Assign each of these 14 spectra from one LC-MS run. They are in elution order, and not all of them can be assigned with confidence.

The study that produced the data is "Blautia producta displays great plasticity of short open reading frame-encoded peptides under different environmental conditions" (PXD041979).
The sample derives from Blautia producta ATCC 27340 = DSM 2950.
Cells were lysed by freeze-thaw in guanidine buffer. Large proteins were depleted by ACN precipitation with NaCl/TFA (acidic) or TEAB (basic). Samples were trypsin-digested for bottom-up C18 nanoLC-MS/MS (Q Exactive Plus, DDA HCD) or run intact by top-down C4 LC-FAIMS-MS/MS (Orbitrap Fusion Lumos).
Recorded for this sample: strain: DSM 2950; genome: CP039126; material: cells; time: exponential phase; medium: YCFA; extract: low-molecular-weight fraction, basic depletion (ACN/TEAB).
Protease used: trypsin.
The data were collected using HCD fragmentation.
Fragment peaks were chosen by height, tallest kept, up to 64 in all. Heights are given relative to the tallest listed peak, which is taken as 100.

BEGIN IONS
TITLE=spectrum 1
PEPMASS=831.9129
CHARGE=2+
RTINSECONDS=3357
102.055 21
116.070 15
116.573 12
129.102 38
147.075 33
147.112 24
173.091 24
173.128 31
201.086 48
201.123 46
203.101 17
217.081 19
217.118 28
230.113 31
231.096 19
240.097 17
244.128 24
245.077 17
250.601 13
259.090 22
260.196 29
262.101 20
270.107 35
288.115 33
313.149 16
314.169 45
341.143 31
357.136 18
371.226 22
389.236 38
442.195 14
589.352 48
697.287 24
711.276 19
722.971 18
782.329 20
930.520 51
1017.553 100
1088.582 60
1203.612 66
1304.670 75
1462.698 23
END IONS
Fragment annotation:
| m/z | ion |
|---|---|
| 147.11 | y1 +K |
| 260.20 | y2 +I |
| 389.24 | y3 +E |
| 589.35 | y5 +TV |
| 930.52 | y9 |
| 1017.55 | y10 +S |
| 1088.58 | y11 +A |
| 1203.61 | y12 +D |
| 1304.67 | y13 +T |
| 201.09 | b2 +AQ(deam) |
| 288.12 | b3 +S |
| 129.10 | y1-H2O |
| 371.23 | y3-H2O |
| 270.11 | b3-H2O |
| 341.14 | b4-H2O |
| 442.20 | b5-H2O |
| 173.09 | a2 |
| 173.13 | int. VT-CO |
| 201.12 | int. VT |
| 217.08 | int. Q(deam)S |
| 102.06 | Imm-E |
Hits:
- AQ(deam)SATDASGNAVTVEIK (good)
Chemical formula: C68H115N19O29

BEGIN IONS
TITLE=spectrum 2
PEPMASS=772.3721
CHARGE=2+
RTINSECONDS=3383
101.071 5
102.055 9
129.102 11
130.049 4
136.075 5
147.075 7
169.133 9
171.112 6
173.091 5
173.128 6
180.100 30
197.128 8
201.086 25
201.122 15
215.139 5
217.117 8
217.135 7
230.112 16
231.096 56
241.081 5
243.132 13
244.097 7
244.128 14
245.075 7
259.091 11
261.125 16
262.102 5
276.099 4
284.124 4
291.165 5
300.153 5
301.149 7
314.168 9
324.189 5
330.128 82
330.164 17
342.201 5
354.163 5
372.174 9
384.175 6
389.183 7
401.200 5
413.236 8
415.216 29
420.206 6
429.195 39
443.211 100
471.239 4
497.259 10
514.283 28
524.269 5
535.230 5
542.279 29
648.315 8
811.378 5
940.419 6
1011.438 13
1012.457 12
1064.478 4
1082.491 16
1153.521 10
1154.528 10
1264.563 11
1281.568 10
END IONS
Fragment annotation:
| m/z | ion |
|---|---|
| 291.17 | y3 +SGK |
| 420.21 | y4 +E |
| 535.23 | y5 +D |
| 648.32 | y6 +L |
| 811.38 | y7 +Y |
| 940.42 | y8 +E |
| 1082.49 | y10 +AA |
| 1153.52 | y11 +A |
| 261.13 | b2 +LM(ox) |
| 389.18 | b3 +Q |
| 129.10 | y1-H2O |
| 1064.48 | y10-H2O |
| 1264.56 | y12-NH3 |
| 197.13 | b2-CH4SO |
| 101.07 | Imm-Q |
| 102.06 | Imm-E |
| 136.08 | Imm-Y |
| 1154.53 | y11+i |
Hits:
- LM(ox)QAAAEYLDESGK as its M+2 isotope (good)
Chemical formula: C65H104N16O25S

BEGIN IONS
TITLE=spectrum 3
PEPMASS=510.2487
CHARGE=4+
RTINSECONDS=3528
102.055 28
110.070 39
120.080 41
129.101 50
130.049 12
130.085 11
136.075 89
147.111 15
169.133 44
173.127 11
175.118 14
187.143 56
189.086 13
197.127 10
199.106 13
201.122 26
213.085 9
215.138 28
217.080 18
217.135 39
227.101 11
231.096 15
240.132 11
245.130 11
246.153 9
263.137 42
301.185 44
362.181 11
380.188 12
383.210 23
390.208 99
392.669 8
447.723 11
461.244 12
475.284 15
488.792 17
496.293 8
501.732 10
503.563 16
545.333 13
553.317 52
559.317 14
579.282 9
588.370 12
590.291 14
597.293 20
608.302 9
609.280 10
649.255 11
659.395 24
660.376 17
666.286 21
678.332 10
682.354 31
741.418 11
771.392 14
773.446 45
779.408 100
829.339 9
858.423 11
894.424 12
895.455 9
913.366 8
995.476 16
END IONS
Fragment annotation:
| m/z | ion |
|---|---|
| 175.12 | y1 +R |
| 246.15 | y2 +A |
| 383.21 | y3 +H |
| 496.29 | y4 +I |
| 553.32 | y5 +G |
| 682.35 | y6 +E |
| 779.41 | y7 +P |
| 390.21 | y7²⁺ |
| 894.42 | y8 +D |
| 447.72 | y8²⁺ |
| 995.48 | y9 +T |
| 666.29 | b5 |
| 829.34 | b6 +Y |
| 678.33 | y12-NH3²⁺ |
| 649.26 | b5-NH3 |
| 913.37 | b7-NH3 |
| 187.14 | int. TI-CO |
| 189.09 | int. TD-CO |
| 197.13 | int. TI-H2O |
| 199.11 | int. PE-CO |
| 213.09 | int. DP |
| 215.14 | int. TI |
| 217.08 | int. TD |
| 227.10 | int. PE |
| 102.06 | Imm-E |
| 110.07 | Imm-H |
| 120.08 | Imm-F |
| 136.08 | Imm-Y |
Hits:
- M(ox)KEFNYTITDPEGIHAR (firm)
Chemical formula: C89H136N24O29S

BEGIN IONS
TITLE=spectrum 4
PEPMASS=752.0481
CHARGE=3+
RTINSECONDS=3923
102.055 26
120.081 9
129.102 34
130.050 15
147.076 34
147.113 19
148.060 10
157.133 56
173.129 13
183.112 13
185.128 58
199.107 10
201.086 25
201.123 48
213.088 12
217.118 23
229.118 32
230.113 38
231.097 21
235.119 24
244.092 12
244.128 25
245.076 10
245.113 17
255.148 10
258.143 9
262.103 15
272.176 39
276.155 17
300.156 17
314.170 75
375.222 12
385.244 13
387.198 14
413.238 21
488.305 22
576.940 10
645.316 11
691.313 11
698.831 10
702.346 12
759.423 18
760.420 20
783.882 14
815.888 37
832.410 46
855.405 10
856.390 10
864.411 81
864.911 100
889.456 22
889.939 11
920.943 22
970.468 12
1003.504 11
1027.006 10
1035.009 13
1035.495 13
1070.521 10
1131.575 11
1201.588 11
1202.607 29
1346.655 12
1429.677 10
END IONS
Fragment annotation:
| m/z | ion |
|---|---|
| 147.11 | y1 +K |
| 276.16 | y2 +E |
| 375.22 | y3 +V |
| 488.31 | y4 +L |
| 1346.66 | y11 |
| 815.89 | y13²⁺ +HM(ox) |
| 864.41 | y14²⁺ +P |
| 920.94 | y15²⁺ +L |
| 970.47 | y16²⁺ +V |
| 1035.01 | y17²⁺ +E |
| 1070.52 | y18²⁺ +A |
| 185.13 | b2 +LA |
| 314.17 | b3 +E |
| 413.24 | b4 +V |
| 760.42 | b7 +LPH |
| 129.10 | y1-H2O |
| 258.14 | y2-H2O |
| 783.88 | y13-CH4SO²⁺ |
| 832.41 | y14-CH4SO²⁺ |
| 855.41 | y14-H2O²⁺ |
| 889.46 | b8-H2O |
| 157.13 | a2 |
| 385.24 | a4 |
| 300.16 | int. AEV |
| 102.06 | Imm-E |
| 864.91 | y14²⁺+i |
Hits:
- LAEVLPHM(ox)DEEDKEILVEK as its M+1 isotope (firm)
Chemical formula: C98H161N23O35S

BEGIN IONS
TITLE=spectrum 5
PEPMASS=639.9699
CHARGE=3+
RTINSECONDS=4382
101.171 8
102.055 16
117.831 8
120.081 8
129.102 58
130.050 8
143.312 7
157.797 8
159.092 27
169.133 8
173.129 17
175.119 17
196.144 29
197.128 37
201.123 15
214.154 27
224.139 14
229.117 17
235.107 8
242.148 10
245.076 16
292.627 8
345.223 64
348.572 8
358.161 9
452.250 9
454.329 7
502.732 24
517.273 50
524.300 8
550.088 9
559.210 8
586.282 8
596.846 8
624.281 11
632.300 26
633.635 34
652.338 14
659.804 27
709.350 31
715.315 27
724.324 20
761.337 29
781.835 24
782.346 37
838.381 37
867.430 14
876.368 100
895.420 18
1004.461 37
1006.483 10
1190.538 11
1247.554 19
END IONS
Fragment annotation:
| m/z | ion |
|---|---|
| 175.12 | y1 +R |
| 345.22 | y3 +GI |
| 517.27 | y5 +GD |
| 632.30 | y6 +D |
| 761.34 | y7 +E |
| 876.37 | y8 +D |
| 1004.46 | y9 +K |
| 502.73 | y9²⁺ |
| 1190.54 | y10 +W |
| 1247.55 | y11 +G |
| 624.28 | y11²⁺ |
| 659.80 | y12²⁺ +A |
| 724.32 | y13²⁺ +E |
| 781.84 | y14²⁺ +D |
| 838.38 | y15²⁺ +L |
| 242.15 | b2 +QL |
| 715.32 | y13-H2O²⁺ |
| 224.14 | b2-H2O |
| 452.25 | b4-H2O |
| 652.34 | b6-H2O |
| 709.35 | b7-H2O |
| 895.42 | b8-H2O |
| 214.15 | a2 |
| 633.64 | precursor-H2O³⁺ |
| 201.12 | int. LD-CO |
| 229.12 | int. LD |
| 245.08 | int. DE |
| 358.16 | int. LDE |
| 102.06 | Imm-E |
| 159.09 | Imm-W |
Hits:
- QLLDEAGWKDEDGDGIR as its M+1 isotope (firm)
Chemical formula: C81H125N23O31

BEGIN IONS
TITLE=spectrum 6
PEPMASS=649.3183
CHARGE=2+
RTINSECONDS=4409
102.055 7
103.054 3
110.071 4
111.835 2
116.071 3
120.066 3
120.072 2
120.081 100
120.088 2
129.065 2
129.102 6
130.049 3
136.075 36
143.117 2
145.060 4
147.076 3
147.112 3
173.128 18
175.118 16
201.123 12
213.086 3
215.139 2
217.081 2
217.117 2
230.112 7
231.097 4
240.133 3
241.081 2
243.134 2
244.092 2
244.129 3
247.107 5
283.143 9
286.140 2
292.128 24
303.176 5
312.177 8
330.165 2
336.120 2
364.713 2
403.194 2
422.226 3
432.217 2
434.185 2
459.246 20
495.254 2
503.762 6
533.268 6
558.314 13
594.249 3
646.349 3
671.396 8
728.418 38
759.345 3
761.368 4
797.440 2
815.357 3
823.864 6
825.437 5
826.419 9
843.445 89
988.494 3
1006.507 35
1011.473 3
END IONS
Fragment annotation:
| m/z | ion |
|---|---|
| 175.12 | y1 +R |
| 312.18 | y2 +H |
| 459.25 | y3 +F |
| 558.31 | y4 +V |
| 671.40 | y5 +L |
| 728.42 | y6 +G |
| 364.71 | y6²⁺ |
| 843.45 | y7 +N(deam) |
| 422.23 | y7²⁺ |
| 1006.51 | y8 +Y |
| 503.76 | y8²⁺ |
| 145.06 | b2 +SG |
| 292.13 | b3 +F |
| 826.42 | y7-NH3 |
| 286.14 | int. N(deam)GL |
| 336.12 | int. YN(deam)G |
| 110.07 | Imm-H |
| 120.08 | Imm-F |
| 136.08 | Imm-Y |
Hits:
- SGFYN(deam)GLVFHR (firm)
Chemical formula: C61H84N16O16

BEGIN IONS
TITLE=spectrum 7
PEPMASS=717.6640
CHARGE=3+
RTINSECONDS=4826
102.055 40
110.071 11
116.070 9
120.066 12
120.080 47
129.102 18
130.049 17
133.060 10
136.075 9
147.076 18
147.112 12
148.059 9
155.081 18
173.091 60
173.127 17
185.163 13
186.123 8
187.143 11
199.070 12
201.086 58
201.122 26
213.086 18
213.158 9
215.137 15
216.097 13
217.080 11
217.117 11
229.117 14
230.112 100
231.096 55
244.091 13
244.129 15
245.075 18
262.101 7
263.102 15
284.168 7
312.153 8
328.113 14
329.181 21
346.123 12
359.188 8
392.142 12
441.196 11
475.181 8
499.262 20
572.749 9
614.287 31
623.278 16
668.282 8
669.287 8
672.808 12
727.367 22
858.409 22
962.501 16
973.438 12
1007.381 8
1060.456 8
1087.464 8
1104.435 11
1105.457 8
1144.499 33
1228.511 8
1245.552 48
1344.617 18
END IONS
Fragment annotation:
| m/z | ion |
|---|---|
| 147.11 | y1 +K |
| 284.17 | y2 +H |
| 499.26 | y4 +SQ |
| 614.29 | y5 +D |
| 727.37 | y6 +I |
| 858.41 | y7 +M |
| 973.44 | y8 +D |
| 1087.46 | y9 +N |
| 1144.50 | y10 +G |
| 572.75 | y10²⁺ |
| 1245.55 | y11 +T |
| 623.28 | y11²⁺ |
| 1344.62 | y12 +V |
| 672.81 | y12²⁺ |
| 201.09 | b2 +AE |
| 129.10 | y1-H2O |
| 1228.51 | y11-NH3 |
| 173.09 | a2 |
| 328.11 | int. DET-H2O |
| 346.12 | int. DET |
| 392.14 | int. EFD |
| 475.18 | int. DMID |
| 102.06 | Imm-E |
| 110.07 | Imm-H |
| 120.08 | Imm-F |
Hits:
- AEFDETLVTGNDMIDSQHK as its M+1 isotope (firm)
Chemical formula: C90H140N24O35S

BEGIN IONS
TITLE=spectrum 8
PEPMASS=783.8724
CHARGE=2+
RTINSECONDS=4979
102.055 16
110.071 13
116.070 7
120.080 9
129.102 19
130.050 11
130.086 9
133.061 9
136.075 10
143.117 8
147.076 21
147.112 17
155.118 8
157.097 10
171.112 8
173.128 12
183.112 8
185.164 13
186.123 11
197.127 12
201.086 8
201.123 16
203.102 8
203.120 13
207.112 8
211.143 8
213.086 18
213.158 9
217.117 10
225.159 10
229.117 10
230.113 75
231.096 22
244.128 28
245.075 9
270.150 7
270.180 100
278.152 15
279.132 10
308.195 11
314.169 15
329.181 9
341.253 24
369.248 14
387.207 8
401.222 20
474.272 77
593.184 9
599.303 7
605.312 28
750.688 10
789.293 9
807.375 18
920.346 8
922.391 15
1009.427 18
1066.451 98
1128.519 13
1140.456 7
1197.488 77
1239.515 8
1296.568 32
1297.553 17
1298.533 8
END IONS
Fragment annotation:
| m/z | ion |
|---|---|
| 147.11 | y1 +K |
| 278.15 | y2 +M |
| 474.27 | y4 +PV |
| 605.31 | y5 +M |
| 807.38 | y7 +SD |
| 922.39 | y8 +D |
| 1009.43 | y9 +S |
| 1066.45 | y10 +G |
| 1197.49 | y11 +M |
| 1296.57 | y12 +V |
| 157.10 | b2 +VG |
| 270.18 | b3 +I |
| 369.25 | b4 +V |
| 130.09 | y1-NH3 |
| 129.10 | a2 |
| 341.25 | a4 |
| 143.12 | int. GI-CO |
| 171.11 | int. GI |
| 185.16 | int. IV-CO |
| 197.13 | int. PV |
| 213.16 | int. IV |
| 401.22 | int. GIVM |
Hits:
- VGIVMGSDSDMPVMK as its M+1 isotope (firm)
Chemical formula: C65H112N16O22S3

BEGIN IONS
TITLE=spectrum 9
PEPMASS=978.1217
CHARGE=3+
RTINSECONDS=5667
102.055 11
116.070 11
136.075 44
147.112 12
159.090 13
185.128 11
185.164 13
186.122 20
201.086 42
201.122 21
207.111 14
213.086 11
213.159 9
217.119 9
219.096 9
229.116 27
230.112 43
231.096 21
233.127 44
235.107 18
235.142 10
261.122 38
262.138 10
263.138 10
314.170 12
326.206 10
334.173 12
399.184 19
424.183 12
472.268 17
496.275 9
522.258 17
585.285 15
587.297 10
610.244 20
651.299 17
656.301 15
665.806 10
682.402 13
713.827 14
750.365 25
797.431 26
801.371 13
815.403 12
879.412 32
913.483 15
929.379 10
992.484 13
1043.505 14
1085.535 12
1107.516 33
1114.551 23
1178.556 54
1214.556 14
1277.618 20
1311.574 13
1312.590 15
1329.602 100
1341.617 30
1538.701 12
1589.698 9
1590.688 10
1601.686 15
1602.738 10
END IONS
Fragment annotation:
| m/z | ion |
|---|---|
| 147.11 | y1 +K |
| 262.14 | y2 +D |
| 522.26 | y4 +M(ox)L |
| 651.30 | y5 +E |
| 750.37 | y6 +V |
| 879.41 | y7 +E |
| 992.48 | y8 +L |
| 1107.52 | y9 +D |
| 1178.56 | y10 +A |
| 1341.62 | y11 +Y |
| 801.37 | y13²⁺ +PY |
| 185.13 | b2 +AL |
| 472.27 | b4 +MR |
| 682.40 | b6 +PI |
| 797.43 | b7 +D |
| 1085.54 | b10 +SSN |
| 1329.60 | b12 +ED |
| 713.83 | b13²⁺ +P |
| 587.30 | y5-CH4SO |
| 1114.55 | y10-CH4SO |
| 1277.62 | y11-CH4SO |
| 1312.59 | b12-NH3 |
| 656.30 | b12-H2O²⁺ |
| 201.12 | int. ID-CO |
| 207.11 | int. YA-CO |
| 213.09 | int. DP |
| 229.12 | int. ID |
| 233.13 | int. PY-CO |
| 235.11 | int. YA |
| 261.12 | int. PY |
| 424.18 | int. PYY |
| 610.24 | int. PYYAD |
| 102.06 | Imm-E |
| 136.08 | Imm-Y |
Hits:
- ALMRPIDSSNEDPYYADLEVEM(ox)LDK as its M+2 isotope (firm)
Chemical formula: C126H196N30O46S2

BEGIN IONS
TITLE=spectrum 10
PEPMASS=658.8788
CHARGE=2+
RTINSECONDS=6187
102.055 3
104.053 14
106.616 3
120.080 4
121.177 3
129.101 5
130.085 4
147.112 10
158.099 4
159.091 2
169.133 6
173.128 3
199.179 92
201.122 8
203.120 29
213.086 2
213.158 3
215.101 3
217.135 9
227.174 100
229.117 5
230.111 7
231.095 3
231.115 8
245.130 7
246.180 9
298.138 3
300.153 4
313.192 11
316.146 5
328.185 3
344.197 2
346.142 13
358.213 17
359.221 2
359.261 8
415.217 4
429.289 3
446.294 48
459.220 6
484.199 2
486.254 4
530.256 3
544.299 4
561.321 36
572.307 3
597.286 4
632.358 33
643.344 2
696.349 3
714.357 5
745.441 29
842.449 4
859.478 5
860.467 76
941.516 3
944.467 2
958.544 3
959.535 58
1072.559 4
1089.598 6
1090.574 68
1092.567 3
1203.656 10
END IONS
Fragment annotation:
| m/z | ion |
|---|---|
| 147.11 | y1 +K |
| 246.18 | y2 +V |
| 359.26 | y3 +L |
| 446.29 | y4 +S |
| 561.32 | y5 +N(deam) |
| 632.36 | y6 +A |
| 745.44 | y7 +L |
| 860.47 | y8 +D |
| 959.54 | y9 +V |
| 1090.57 | y10 +M |
| 1203.66 | y11 +L |
| 227.17 | b2 +IL |
| 358.21 | b3 +M |
| 572.31 | b5 +VD |
| 129.10 | y1-H2O |
| 130.09 | y1-NH3 |
| 544.30 | y5-NH3 |
| 842.45 | y8-H2O |
| 941.52 | y9-H2O |
| 1072.56 | y10-H2O |
| 199.18 | a2 |
| 173.13 | int. SL-CO |
| 201.12 | int. SL |
| 203.12 | int. MV-CO |
| 213.16 | int. LV |
| 215.10 | int. VD |
| 217.14 | int. LM-CO |
| 229.12 | int. DL |
| 231.12 | int. MV |
| 245.13 | int. LM |
| 298.14 | int. N(deam)SL-H2O |
| 300.15 | int. DLA |
| 316.15 | int. N(deam)SL |
| 328.19 | int. VDL |
| 344.20 | int. LMV |
| 346.14 | int. MVD |
| 415.22 | int. N(deam)SLV |
| 104.05 | Imm-M |
Hits:
- ILMVDLAN(deam)SLVK (firm)
Chemical formula: C59H105N13O18S

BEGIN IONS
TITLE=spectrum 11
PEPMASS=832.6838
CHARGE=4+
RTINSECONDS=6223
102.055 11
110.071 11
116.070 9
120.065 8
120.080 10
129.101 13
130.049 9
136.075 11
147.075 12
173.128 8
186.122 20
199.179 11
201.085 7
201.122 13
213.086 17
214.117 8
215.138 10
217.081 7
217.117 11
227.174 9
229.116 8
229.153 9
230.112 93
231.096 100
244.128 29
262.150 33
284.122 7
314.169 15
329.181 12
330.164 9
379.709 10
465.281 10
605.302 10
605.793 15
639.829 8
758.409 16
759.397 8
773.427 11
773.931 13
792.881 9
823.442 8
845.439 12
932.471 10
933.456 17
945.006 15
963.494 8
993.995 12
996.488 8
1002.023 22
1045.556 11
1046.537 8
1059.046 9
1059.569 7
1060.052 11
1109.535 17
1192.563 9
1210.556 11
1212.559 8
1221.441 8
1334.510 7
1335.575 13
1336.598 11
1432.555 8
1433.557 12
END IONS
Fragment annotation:
| m/z | ion |
|---|---|
| 262.15 | y2 +SR |
| 758.41 | y7 |
| 379.71 | y7²⁺ |
| 845.44 | y8 +S |
| 932.47 | y9 +S |
| 1045.56 | y10 +L |
| 773.93 | y14²⁺ |
| 945.01 | y17²⁺ +NDI |
| 227.17 | b2 +II |
| 465.28 | b4 +TH |
| 823.44 | b7 +PNF |
| 1109.54 | b10 +N(deam)GN |
| 605.79 | b11²⁺ +T |
| 1192.56 | b11-H2O |
| 199.18 | a2 |
| 329.18 | int. NTL |
| 330.16 | int. TLD |
| 110.07 | Imm-H |
| 120.08 | Imm-F |
Hits:
- IITHPNFN(deam)GNTLDNDIM(ox)LIKLSSPATLNSR as its M+1 isotope (good)
Chemical formula: C144H236N40O48S

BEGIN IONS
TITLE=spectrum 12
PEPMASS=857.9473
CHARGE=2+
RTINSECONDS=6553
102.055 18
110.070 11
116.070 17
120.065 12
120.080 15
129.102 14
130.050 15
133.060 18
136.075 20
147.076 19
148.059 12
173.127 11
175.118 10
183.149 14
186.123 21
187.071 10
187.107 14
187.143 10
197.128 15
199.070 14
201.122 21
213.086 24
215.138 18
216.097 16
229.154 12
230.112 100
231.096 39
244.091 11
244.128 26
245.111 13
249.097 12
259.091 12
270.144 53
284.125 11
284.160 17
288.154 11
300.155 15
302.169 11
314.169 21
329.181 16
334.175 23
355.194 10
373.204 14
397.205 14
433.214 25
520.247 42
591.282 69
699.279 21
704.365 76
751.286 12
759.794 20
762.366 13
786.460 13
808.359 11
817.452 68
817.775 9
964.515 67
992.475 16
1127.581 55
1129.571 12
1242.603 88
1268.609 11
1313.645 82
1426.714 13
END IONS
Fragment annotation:
| m/z | ion |
|---|---|
| 175.12 | y1 +R |
| 433.21 | y4 +GSN |
| 520.25 | y5 +S |
| 591.28 | y6 +A |
| 704.37 | y7 +I |
| 817.45 | y8 +I |
| 964.52 | y9 +F |
| 1127.58 | y10 +Y |
| 1242.60 | y11 +D |
| 1313.65 | y12 +A |
| 1426.71 | y13 +L |
| 187.11 | b2 +VS |
| 288.15 | b3 +T |
| 270.14 | b3-H2O |
| 187.07 | int. AD |
| 187.14 | int. TL-CO |
| 197.13 | int. TL-H2O |
| 215.14 | int. TL |
| 216.10 | int. ASG |
| 284.16 | int. STL-H2O |
| 300.16 | int. LAD |
| 302.17 | int. STL |
| 329.18 | int. IASG |
| 373.20 | int. STLA |
| 120.08 | Imm-F |
| 136.08 | Imm-Y |
Hits:
- VSTLADYFIIASGSNR as its M+1 isotope (firm)
Chemical formula: C76H120N20O25

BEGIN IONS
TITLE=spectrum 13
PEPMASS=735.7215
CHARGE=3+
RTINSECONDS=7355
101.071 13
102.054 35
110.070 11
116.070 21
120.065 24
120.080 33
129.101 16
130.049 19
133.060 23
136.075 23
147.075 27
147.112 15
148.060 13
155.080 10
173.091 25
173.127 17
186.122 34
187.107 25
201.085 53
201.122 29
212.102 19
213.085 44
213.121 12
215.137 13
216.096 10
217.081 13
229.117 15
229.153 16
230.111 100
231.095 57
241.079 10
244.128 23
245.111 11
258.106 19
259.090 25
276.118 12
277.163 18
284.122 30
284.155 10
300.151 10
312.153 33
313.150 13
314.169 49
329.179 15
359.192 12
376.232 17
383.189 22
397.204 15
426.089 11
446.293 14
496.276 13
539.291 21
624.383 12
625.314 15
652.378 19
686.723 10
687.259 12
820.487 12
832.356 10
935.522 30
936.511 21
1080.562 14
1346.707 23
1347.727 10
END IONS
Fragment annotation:
| m/z | ion |
|---|---|
| 147.11 | y1 +K |
| 446.29 | y4 +SLV |
| 820.49 | y7 +NFI |
| 1346.71 | y12 |
| 201.09 | b2 +AE |
| 314.17 | b3 +L |
| 129.10 | y1-H2O |
| 229.15 | y2-NH3 |
| 215.14 | y4-NH3²⁺ |
| 173.09 | a2 |
| 312.15 | int. PDV |
| 313.15 | int. PNT |
| 383.19 | int. PDVA |
| 102.05 | Imm-E |
| 120.08 | Imm-F |
| 136.08 | Imm-Y |
Hits:
- AELYPDVAPNTVN(deam)NFISLVK (fair)

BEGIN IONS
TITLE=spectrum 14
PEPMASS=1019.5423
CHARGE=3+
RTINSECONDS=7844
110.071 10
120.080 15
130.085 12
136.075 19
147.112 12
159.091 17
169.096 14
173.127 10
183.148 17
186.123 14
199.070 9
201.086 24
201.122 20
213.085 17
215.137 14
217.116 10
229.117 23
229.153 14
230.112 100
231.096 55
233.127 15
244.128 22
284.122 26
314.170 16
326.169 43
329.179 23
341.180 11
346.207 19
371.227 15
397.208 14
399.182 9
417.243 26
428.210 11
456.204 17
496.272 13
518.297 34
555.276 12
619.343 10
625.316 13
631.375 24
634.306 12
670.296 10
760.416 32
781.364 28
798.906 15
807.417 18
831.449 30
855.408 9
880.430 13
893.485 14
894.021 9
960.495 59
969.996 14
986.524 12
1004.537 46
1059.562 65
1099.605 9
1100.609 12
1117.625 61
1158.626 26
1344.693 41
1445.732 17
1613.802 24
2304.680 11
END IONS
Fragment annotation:
| m/z | ion |
|---|---|
| 147.11 | y1 +K |
| 346.21 | y3 +QA |
| 417.24 | y4 +A |
| 760.42 | y7 +EIT |
| 831.45 | y8 +A |
| 960.50 | y9 +E |
| 1059.56 | y10 +V |
| 1158.63 | y11 +V |
| 1344.69 | y13 +GE |
| 1445.73 | y14 +T |
| 807.42 | y16²⁺ +PA |
| 970.00 | y19²⁺ +PID |
| 201.12 | b2 +IS |
| 371.23 | b4 +GL |
| 631.38 | b6 +LF |
| 1004.54 | b10 |
| 1117.63 | b11 +I |
| 130.09 | y1-NH3 |
| 329.18 | y3-NH3 |
| 798.91 | y16-NH3²⁺ |
| 986.52 | b10-H2O |
| 1099.61 | b11-H2O |
| 173.13 | a2 |
| 169.10 | int. PA |
| 201.09 | int. EA |
| 213.09 | int. DP |
| 215.14 | int. IT |
| 229.12 | int. ID |
| 230.11 | int. ATG |
| 284.12 | int. DPA |
| 314.17 | int. AEI |
| 326.17 | int. PID |
| 397.21 | int. IDPA |
| 456.20 | int. PATGE |
| 555.28 | int. PATGEV |
| 120.08 | Imm-F |
| 1100.61 | b11-H2O+i |
Hits:
- ISGLLFTSGQIPIDPATGEVVEAEITAQAK as its M+1 isotope (firm)
Chemical formula: C136H223N33O46